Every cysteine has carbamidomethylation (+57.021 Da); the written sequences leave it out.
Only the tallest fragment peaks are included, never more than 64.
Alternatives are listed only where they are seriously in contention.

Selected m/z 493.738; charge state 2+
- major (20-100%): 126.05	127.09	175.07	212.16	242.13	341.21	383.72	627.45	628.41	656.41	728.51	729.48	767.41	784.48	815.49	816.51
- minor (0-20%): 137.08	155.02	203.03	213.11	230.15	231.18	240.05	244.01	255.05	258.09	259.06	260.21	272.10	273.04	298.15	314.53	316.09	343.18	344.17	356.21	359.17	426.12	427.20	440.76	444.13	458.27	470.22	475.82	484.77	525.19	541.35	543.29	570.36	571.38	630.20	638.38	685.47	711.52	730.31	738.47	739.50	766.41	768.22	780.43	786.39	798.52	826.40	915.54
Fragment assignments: 155.02 y1 +K(+8), 242.13 y2 +S, 341.21 y3 +V, 470.22 y4 +E, 541.35 y5 +A, 656.41 y6 +D, 784.48 y7 +Q, 915.54 y8 +M, 458.27 y8^2+, 203.03 b2 +AM, 137.08 y1-H2O, 638.38 y6-H2O, 766.41 y7-H2O, 383.72 y7-H2O^2+, 175.07 a2, 484.77 p-H2O^2+
Sequence: AMQDAEVSK(+8)
ID confidence: 99%
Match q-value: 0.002 | Organism: Homo sapiens | Precursor neutral mass: 985.461 Da

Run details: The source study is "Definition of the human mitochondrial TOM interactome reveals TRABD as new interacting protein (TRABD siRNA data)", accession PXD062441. In terms of species, the sample is from Homo sapiens. Sample details: strain: HEK293 Flp-In T-REx; material: whole cell lysate; medium: SILAC DMEM high glucose with 10% dialyzed FBS; time: 72 h after siRNA transfection; silac mix: TRABD siRNA versus non-targeting siRNA. Digestion: trypsin. The measurements used Orbitrap Ascend as the mass spectrometer and HCD for fragmentation. The fragment scans are low resolution (about ±0.5 m/z).